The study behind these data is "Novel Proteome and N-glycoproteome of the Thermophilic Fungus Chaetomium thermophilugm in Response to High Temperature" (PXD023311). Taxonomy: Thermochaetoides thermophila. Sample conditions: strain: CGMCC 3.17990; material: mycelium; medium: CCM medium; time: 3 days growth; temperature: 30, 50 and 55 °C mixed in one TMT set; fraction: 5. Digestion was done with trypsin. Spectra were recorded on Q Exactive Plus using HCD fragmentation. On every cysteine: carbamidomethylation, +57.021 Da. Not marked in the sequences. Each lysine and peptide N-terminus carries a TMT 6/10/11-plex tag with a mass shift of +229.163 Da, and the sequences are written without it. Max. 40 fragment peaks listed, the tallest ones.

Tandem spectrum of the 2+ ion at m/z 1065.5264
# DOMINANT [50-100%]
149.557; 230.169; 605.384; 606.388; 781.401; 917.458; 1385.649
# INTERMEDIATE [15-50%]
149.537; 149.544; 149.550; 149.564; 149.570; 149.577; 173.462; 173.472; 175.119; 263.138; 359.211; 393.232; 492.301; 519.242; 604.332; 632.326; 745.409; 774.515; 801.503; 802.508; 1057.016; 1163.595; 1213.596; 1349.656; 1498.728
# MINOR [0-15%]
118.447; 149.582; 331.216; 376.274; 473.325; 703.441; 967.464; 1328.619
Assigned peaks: y6 = 781.401, b6 = 917.458, intact tag = 230.169, y12 = 1385.649, y10 = 1213.596, b3 = 632.326, b10 = 1349.656, b2 = 519.242, b4 = 745.409, b1 = 359.211, y13 = 1498.728, a3 = 604.332, precursor-NH3^2 = 1057.016, y1 = 175.119, b8 = 1163.595, a1 = 331.216, y8 = 967.464, y11 = 1328.619
Match: ECLLGDFVADAMLQYR [99%]
Elemental formula: C91[13C]4H149N22[15N]O28S2
Calculated monoisotopic mass: 2129.0488 Da
Explained intensity: 50%
Bonds covered: 9 of 15
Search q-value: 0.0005
From protein: 5'-nucleotidase-like protein (CTHT_0072030, G0SFT2)
Measured neutral mass: 2129.038 Da
Stretches of unproven order: F7-V8, A9-D10, A11-Y15